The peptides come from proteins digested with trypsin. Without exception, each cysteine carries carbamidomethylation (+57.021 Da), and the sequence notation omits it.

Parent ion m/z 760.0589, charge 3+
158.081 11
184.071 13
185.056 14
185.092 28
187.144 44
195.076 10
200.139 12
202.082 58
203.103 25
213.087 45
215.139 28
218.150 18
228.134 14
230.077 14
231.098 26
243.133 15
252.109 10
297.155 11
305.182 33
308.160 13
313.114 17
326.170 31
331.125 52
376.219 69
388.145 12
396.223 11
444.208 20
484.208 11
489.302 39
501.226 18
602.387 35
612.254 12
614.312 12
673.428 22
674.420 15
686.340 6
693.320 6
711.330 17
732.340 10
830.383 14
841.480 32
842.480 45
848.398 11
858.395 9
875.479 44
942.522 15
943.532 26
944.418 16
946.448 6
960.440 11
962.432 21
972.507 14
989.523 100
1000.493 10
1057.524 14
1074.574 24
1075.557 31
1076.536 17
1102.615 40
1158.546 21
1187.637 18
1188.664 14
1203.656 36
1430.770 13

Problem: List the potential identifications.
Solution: ETLETHHNITINDSALIASAK (99%)

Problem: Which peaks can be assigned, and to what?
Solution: 218.150 is y(2)+, 305.182 is y(3)+, 376.219 is y(4)+, 489.302 is y(5)+, 602.387 is y(6)+, 673.428 is y(7)+, 875.479 is y(9)+, 989.523 is y(10)+, 1102.615 is y(11)+, 1203.656 is y(12)+, 231.098 is b(2)+, 711.330 is b(6)+, 962.432 is b(8)+, 200.139 is y(2)-H2O+, 972.507 is y(10)-NH3+, 213.087 is b(2)-H2O+, 326.170 is b(3)-H2O+, 693.320 is b(6)-H2O+, 830.383 is b(7)-H2O+, 944.418 is b(8)-H2O+, 1158.546 is b(10)-H2O+, 203.103 is a(2)+, 187.144 is int TL-CO, 215.139 is int TL, 228.134 is int NI, 230.077 is int ND, 243.133 is int LE, 252.109 is int HN, 388.145 is int NDSA
Probably co-isolated: NSEIMTPAQVELGK, 2+, precursor 758.89. Ions: 202.082 is b(2)+, 331.125 is b(3)+, 444.208 is b(4)+, 841.480 is y(8)+, 942.522 is y(9)+